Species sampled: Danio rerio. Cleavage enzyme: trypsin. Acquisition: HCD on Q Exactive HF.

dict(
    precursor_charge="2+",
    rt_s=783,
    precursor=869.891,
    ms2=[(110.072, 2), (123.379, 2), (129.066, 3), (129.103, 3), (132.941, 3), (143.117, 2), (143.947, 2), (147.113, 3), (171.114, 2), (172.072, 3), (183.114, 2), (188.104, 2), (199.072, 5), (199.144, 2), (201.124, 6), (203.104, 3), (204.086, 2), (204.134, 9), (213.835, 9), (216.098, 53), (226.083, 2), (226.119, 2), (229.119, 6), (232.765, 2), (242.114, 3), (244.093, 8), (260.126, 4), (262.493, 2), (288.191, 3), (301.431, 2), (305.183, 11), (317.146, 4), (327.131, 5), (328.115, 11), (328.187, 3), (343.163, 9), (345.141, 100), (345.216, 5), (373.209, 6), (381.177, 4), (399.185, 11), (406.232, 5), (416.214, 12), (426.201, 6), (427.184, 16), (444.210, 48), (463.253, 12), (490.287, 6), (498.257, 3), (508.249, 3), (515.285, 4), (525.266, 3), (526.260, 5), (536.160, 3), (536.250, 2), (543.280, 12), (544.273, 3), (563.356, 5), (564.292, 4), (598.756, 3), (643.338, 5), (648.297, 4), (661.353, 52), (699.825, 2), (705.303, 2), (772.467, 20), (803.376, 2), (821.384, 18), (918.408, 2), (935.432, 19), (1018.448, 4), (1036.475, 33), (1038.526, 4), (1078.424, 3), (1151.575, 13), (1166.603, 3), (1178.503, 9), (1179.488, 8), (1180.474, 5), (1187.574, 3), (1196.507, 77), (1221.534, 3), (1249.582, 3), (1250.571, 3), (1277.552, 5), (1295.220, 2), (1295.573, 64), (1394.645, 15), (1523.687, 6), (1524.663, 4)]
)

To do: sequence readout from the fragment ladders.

Neutral precursor mass: 1737.767 Da, from m/z 869.891 at charge 2+.

Here is the y series, read from the C-terminus and starting from water plus a proton (19.018):
y1 147.113: +128.095 = K
y2 204.134: +57.021 = G
y3 305.183: +101.049 = T
y4 406.232: +101.049 = T
y5 463.253: +57.021 = G
y7 661.353: +198.100 = possibly P + T (order not shown)
y8 821.384: +160.031 = C(+57.02)
y9 935.432: +114.048 = N
y10 1036.475: +101.043 = T
y11 1196.507: +160.032 = C(+57.02)
y12 1295.573: +99.066 = V
y13 1394.645: +99.072 = V
y14 1523.687: +129.042 = E
From the last y ion up to MH+: 215.09 = possibly N + T, or Q + S (order not shown)

b ladder from the N-terminus, baseline proton = 1.007:
b2 216.098: +215.091 = possibly N + T, or Q + S (order not shown)
b3 345.141: +129.043 = E
b4 444.210: +99.069 = V
b5 543.280: +99.070 = V
b(n) 918.408: +375.128 = a gap (residues unknown)
b(n) 1078.424: +160.016 = C(+57.02)

These steps get as far as (215.091 Da)EVVC[Carbamidomethyl]TNC[Carbamidomethyl](198.100 Da)GTTGK, leaving the gaps open.

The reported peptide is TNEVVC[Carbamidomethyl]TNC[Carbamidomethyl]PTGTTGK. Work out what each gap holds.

215.091 Da is TN, whose residues add up to 215.091.
198.100 Da is PT, whose residues add up to 198.100.
Total: 1737.766 Da calculated, 1737.767 Da from the precursor.

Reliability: 0.99
Fragment assignments: y(1)-18 = 129.103; y(1) = 147.113; a(2) = 188.104; b(2)-17 = 199.072; int(VV) = 199.144; int(EV-28) = 201.124; int(TT) = 203.104; y(2) = 204.134; b(2) = 216.098; int(NE-18) = 226.083; int(EV) = 229.119; int(TGT-18) = 242.114; int(NE) = 244.093; int(TGT) = 260.126; y(3) = 305.183; a(3) = 317.146; b(3)-18 = 327.131; b(3)-17 = 328.115; int(EVV) = 328.187; int(NEV) = 343.163; b(3) = 345.141; y(4) = 406.232; a(4) = 416.214; b(4)-18 = 426.201; b(4)-17 = 427.184; b(4) = 444.210; y(5) = 463.253; a(5) = 515.285; b(5)-18 = 525.266; int(C[Carbamidomethyl]TNC[Carbamidomethyl]) = 536.160; b(5) = 543.280; y(11)^2 = 598.756; y(7)-18 = 643.338; y(12)^2 = 648.297; y(7) = 661.353; y(8)-18 = 803.376; y(8) = 821.384; b(8) = 918.408; y(9) = 935.432; y(10) = 1036.475; b(9) = 1078.424; y(11)-18 = 1178.503; y(11)-17 = 1179.488; y(11) = 1196.507; y(12) = 1295.573; y(13) = 1394.645; y(14) = 1523.687